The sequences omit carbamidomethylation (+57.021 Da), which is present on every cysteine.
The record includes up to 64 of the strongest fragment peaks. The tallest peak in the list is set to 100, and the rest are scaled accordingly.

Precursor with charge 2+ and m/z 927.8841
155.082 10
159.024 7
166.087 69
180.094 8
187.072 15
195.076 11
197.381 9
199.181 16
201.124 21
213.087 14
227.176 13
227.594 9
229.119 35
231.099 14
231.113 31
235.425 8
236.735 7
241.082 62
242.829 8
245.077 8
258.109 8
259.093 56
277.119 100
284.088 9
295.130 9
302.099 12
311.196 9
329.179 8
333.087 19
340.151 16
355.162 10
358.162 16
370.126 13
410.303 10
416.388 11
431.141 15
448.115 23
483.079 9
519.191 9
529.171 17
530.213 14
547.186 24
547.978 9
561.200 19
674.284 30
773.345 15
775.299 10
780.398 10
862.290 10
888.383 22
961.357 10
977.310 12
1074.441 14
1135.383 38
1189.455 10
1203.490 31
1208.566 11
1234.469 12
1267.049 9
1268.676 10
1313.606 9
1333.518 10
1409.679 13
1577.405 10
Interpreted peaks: 166.087 = y1, 199.181 = a2, 227.176 = b2, 277.119 = y2-H2O, 284.088 = DGE-H2O internal, 295.130 = y2, 302.099 = DGE internal, 333.087 = DGC internal, 340.151 = EEV-H2O internal, 358.162 = EEV internal, 431.141 = DGEE internal, 448.115 = DGCD internal, 674.284 = b6, 773.345 = b7, 888.383 = b8, 1074.441 = b10, 1203.490 = b11
Plausible peptides:
1. ILDGCDVDGEEVEEEF	99%
Elemental formula: C77H115N17O34S; Intensity explained: 39%; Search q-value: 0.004; Peptide ends: one end was not made by the enzyme; Order not fixed by the main ion series: D3-D6, G9-E10, V12-E14

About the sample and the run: The sample was obtained from Caenorhabditis elegans. Sample conditions: strain: syp-4::ha(ie29); gfp::cosa-1(meIs8); genotype: HA-tagged SYP-4, GFP-tagged COSA-1; material: meiotic nuclei from germline; time: young adult (48 hours after L1); medium: peptone-enriched nematode growth medium with E. coli OP50; treatment: bait: anti-HA antibody (SYP-4::HA); extract: anti-HA immunoprecipitation, in-gel digestion. Proteins were digested with chymotrypsin.